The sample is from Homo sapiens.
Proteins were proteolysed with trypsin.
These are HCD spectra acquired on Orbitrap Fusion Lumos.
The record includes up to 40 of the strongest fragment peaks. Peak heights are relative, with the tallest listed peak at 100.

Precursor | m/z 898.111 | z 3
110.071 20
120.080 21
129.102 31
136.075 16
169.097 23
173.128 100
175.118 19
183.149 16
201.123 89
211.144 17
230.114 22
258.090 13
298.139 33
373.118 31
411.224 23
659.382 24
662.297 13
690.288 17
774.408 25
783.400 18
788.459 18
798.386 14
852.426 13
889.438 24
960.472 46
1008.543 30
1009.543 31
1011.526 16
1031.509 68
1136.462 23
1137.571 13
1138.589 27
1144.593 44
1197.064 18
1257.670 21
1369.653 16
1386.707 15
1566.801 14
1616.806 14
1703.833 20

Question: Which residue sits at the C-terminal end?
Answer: Arginine, symbol R.

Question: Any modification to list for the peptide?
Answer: Yep: carbamidomethylation on C5.

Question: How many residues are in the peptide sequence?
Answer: 24 amino acid residues.

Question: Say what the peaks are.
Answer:
| m/z | ion |
|---|---|
| 175.118 | y1 |
| 659.382 | y5 |
| 774.408 | y6 |
| 889.438 | y7 |
| 960.472 | y8 |
| 1031.509 | y9 |
| 1144.593 | y10 |
| 1257.670 | y11 |
| 1386.707 | y12 |
| 1616.806 | y14 |
| 1703.833 | y15 |
| 852.426 | y15++ |
| 1197.064 | y21++ |
| 201.123 | b2 |
| 173.128 | a2 |
| 258.090 | internal PC[Carbamidomethyl] |
| 373.118 | internal PC[Carbamidomethyl]D |
| 690.288 | internal PC[Carbamidomethyl]DFGL |
| 120.080 | Imm-F |

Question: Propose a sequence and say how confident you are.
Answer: TVVPC[Carbamidomethyl]DFGLSTEEILAADDKELNR [confident, 99%]

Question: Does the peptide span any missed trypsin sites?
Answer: Count: 1. Location: after K20.

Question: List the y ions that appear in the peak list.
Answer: y1, y5, y6, y7, y8, y9, y10, y11, y12, y14, y15 and y21.